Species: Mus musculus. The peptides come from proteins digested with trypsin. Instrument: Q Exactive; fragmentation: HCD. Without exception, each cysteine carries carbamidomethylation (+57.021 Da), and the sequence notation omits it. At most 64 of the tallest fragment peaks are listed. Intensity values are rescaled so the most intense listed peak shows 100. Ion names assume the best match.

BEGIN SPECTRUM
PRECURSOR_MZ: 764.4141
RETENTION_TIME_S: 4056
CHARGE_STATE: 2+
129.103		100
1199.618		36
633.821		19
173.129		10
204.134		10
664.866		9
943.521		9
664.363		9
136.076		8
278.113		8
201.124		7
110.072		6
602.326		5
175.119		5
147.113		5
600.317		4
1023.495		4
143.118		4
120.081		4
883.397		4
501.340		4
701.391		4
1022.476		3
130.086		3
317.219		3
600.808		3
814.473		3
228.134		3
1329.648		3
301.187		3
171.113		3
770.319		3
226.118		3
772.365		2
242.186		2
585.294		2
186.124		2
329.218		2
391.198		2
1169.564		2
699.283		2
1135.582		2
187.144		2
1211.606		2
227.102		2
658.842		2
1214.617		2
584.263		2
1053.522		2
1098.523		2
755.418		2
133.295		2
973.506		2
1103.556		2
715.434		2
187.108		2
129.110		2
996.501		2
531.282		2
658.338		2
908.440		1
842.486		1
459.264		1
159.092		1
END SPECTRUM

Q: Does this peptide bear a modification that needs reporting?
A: No, none to report.

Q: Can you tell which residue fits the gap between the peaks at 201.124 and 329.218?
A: The residue matching the gap of 128.094 is lysine (K), residue mass 128.095.

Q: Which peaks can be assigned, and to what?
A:
| m/z | ion |
|---|---|
| 147.11 | y1+ +K |
| 204.13 | y2+ +G |
| 317.22 | y3+ +L |
| 501.34 | y5+ +AL |
| 715.43 | y7+ +VD |
| 1199.62 | y11+ |
| 600.32 | y11++ |
| 664.36 | y12++ +K |
| 201.12 | b2+ +SL |
| 329.22 | b3+ +K |
| 1098.52 | b10+ |
| 1211.61 | b11+ +L |
| 129.10 | y1-H2O+ |
| 130.09 | y1-NH3+ |
| 186.12 | y2-H2O+ |
| 187.11 | y2-NH3+ |
| 173.13 | a2+ |
| 755.42 | prec-H2O++ |
| 699.28 | internal PEEEVD |
| 664.87 | y12++ iso1 |

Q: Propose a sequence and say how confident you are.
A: SLKPEEEVDALLGK
Probability: 0.99

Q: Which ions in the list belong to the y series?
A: y1, y2, y3, y5, y7, y11 and y12.

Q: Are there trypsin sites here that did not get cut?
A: Missed sites: 0.

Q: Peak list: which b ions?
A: b2, b3, b10 and b11.

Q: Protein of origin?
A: Synaptotagmin-2 (Syt2, P46097), residues 407 to 420.